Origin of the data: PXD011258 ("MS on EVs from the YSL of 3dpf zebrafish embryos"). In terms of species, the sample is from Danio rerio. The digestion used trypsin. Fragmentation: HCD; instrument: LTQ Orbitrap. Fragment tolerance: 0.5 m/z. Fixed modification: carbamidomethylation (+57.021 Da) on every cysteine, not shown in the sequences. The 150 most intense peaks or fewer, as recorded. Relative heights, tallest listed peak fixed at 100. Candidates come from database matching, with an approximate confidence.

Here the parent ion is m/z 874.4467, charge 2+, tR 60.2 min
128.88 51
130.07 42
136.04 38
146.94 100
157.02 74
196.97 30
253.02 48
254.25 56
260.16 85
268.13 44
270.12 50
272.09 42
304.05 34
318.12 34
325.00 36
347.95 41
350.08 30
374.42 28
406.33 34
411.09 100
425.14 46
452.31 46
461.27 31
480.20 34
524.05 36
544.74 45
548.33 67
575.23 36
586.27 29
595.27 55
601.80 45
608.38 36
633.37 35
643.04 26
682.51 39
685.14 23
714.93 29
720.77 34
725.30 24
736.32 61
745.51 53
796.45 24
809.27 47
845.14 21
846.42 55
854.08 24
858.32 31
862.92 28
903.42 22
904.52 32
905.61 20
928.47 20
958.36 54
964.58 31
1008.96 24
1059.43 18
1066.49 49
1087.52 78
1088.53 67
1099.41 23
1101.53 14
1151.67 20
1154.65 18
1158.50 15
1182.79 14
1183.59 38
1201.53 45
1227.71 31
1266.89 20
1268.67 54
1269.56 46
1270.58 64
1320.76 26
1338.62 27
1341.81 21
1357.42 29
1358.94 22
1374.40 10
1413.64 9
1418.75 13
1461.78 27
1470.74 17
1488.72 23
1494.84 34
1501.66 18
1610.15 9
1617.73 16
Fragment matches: 146.94 [y1] | 260.16 [y2] | 374.42 [y3] | 461.27 [y4] | 548.33 [y5] | 903.42 [y8] | 1066.49 [y9] | 1268.67 [y11] | 272.09 [b3] | 480.20 [b5] | 595.27 [b6] | 682.51 [b7] | 845.14 [b8] | 958.36 [b9] | 1087.52 [b10] | 1374.40 [b13] | 1488.72 [b14] | 1617.73 [y15-NH3] | 1470.74 [b14-H2O] | 157.02 [a2] | 1059.43 [a10] | 452.31 [y8^2 or a5] | 136.04 [immonium Y] | 1088.53 [b10+i] | 1269.56 [y11+i]
Peptide matches: {"LASAHDSYIEISSNIK": "high"}
Modifications: none
Calculated mass: 1746.8788 Da
Precursor error: +0.0 ppm
Explained intensity: 35%
Backbone bonds with an ion: 12 of 15
From protein: Programmed cell death 6-interacting protein (pdcd6ip, A0A8M2B6D5)
Taxon: Danio rerio
Precursor neutral mass: 1746.879 Da
Order not fixed by the main ion series: L1-S3, A4-H5